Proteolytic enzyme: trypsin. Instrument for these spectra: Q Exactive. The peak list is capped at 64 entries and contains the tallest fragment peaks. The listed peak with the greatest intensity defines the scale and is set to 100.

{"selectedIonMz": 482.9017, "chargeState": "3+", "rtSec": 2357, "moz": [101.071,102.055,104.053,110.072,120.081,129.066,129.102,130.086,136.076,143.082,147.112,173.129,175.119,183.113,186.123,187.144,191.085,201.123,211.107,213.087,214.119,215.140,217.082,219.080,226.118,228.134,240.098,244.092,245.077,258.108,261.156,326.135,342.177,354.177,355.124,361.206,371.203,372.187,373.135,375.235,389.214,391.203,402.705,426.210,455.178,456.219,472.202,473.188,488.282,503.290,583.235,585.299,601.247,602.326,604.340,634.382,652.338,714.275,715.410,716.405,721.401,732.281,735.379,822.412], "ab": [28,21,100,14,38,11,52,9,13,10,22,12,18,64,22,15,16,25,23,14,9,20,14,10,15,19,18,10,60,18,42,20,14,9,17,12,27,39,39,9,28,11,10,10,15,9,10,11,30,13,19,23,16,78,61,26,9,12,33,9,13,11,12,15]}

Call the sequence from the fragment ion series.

The neutral mass is 1445.683 Da for the 3+ precursor at m/z 482.9017.

Start at 19.018 (water plus a proton) and follow the y series from the C-terminus:
y1 147.112: +128.094 = K
y2 261.156: +114.044 = N
y3 389.214: +128.058 = Q
y4 488.282: +99.068 = V
y5 602.326: +114.044 = N
y6 715.410: +113.084 = L/I
Remaining mass between the last y ion and MH+: 731.28 = a gap, not read here

From the N-terminus, the b series, with one proton (1.007) as its origin:
b? 473.188: +472.181 = a gap, not read here
b? 601.247: +128.059 = Q
b? 732.281: +131.034 = M

These singly charged ions give only part of the sequence: <472.181>QMLNVQNK. Leu and Ile weigh the same, so both are written L.

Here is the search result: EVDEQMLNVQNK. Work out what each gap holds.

EVDE accounts for the 472.181 gap (calc. 472.181).
The whole peptide comes to 1445.682 Da, against 1445.683 measured.

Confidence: 99%
Fragment matches: 147.112 y1 | 261.156 y2 | 389.214 y3 | 488.282 y4 | 602.326 y5 | 715.410 y6 | 473.188 b4 | 601.247 b5 | 732.281 b6 | 129.102 y1-H2O | 130.086 y1-NH3 | 371.203 y3-H2O | 372.187 y3-NH3 | 585.299 y5-NH3 | 211.107 b2-H2O | 326.135 b3-H2O | 455.178 b4-H2O | 583.235 b5-H2O | 714.275 b6-H2O | 102.055 a1 | 201.123 a2 | 186.123 internal NV-CO | 214.119 internal NV | 217.082 internal DE-CO | 228.134 internal LN | 240.098 internal EQ-H2O | 245.077 internal DE | 258.108 internal EQ | 342.177 internal NVQ | 355.124 internal DEQ-H2O | 373.135 internal DEQ | 456.219 internal NVQN | 472.202 internal VDEQ | 101.071 Q immonium | 104.053 M immonium